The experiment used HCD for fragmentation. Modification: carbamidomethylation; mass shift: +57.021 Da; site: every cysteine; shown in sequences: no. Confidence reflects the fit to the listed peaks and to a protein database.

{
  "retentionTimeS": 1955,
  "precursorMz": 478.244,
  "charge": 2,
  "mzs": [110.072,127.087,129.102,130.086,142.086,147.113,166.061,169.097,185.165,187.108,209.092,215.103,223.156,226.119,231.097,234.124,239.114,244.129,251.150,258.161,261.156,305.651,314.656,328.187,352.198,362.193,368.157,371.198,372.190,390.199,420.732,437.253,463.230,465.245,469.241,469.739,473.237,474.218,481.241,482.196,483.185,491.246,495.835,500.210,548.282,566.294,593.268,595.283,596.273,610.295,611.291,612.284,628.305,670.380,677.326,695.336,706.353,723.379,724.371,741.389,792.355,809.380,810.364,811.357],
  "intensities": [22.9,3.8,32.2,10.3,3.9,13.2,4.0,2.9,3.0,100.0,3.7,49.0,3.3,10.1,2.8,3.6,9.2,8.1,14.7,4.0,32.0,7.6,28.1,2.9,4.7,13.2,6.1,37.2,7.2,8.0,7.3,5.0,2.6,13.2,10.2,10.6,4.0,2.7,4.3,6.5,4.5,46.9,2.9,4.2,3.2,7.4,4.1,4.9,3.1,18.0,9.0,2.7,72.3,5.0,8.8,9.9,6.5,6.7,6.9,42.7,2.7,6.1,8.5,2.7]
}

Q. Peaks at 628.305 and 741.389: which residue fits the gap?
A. Subtraction gives 113.084, which matches the residue mass of leucine or isoleucine (L/I) (113.084).

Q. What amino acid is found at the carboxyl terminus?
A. K, lysine.

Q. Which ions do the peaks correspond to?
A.
- y(1), 147.113
- y(2), 261.156
- y(3), 390.199
- y(4), 491.246
- y(5), 628.305
- y(5)²⁺, 314.656
- y(6), 741.389
- y(6)²⁺, 371.198
- y(7)²⁺, 420.732
- b(2), 215.103
- b(3), 328.187
- b(4), 465.245
- b(5), 566.294
- b(6), 695.336
- b(7), 809.380
- y(1)-H2O, 129.102
- y(1)-NH3, 130.086
- y(2)-NH3, 244.129
- y(3)-H2O, 372.190
- y(4)-H2O, 473.237
- y(4)-NH3, 474.218
- y(5)-H2O, 610.295
- y(5)-H2O²⁺, 305.651
- y(6)-H2O, 723.379
- y(6)-H2O²⁺, 362.193
- b(5)-H2O, 548.282
- b(6)-H2O, 677.326
- b(7)-NH3, 792.355
- a(2), 187.108
- a(4), 437.253
- p-H2O²⁺, 469.241
- IH-CO internal, 223.156
- TE internal, 231.097
- HT internal, 239.114
- IH internal, 251.150
- IHT internal, 352.198
- HTE internal, 368.157
- IHTE internal, 481.241
- HTEN internal, 482.196
- immonium H, 110.072
- p-H2O²⁺+i, 469.739

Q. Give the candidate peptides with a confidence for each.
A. DVIHTENK (99%)

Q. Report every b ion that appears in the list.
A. b2, b3, b4, b5, b6 and b7.

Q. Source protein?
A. Cyclin-dependent kinase 2 (CDK2, P24941), residues 68 to 75.